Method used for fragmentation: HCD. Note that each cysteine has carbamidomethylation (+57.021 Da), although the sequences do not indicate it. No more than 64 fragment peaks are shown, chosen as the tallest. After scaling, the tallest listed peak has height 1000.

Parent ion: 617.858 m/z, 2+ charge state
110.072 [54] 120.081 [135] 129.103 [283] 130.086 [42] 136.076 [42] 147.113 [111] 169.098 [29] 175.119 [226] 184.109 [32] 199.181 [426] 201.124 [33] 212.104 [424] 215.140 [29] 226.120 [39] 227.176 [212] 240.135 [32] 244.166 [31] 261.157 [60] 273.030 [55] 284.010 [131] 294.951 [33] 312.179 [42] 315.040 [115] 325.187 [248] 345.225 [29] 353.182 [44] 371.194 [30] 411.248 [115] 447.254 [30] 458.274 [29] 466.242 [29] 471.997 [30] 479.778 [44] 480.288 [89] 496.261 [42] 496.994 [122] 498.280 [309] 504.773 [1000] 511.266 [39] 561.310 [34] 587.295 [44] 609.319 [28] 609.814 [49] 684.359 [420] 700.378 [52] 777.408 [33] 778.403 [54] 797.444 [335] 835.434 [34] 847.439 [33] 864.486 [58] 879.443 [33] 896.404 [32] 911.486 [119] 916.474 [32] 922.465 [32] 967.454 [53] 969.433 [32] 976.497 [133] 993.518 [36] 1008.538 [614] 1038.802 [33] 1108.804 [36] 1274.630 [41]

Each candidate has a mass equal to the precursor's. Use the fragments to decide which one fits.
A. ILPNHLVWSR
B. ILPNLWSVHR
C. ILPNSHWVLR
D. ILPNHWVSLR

B: ILPNLWSVHR.

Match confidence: 99%
Matched peaks:
| m/z | ion |
|---|---|
| 110.072 | H immonium |
| 175.119 | y1 |
| 184.109 | int PN-28 |
| 199.181 | a2 |
| 212.104 | int PN |
| 227.176 | b2 |
| 312.179 | y2 |
| 325.187 | int LPN |
| 411.248 | y3 |
| 496.261 | y8-17^2 |
| 498.280 | y4 |
| 504.773 | y8^2 |
| 511.266 | int PNLW |
| 561.310 | y9^2 |
| 684.359 | y5 |
| 797.444 | y6 |
| 911.486 | y7 |
| 1008.538 | y8 |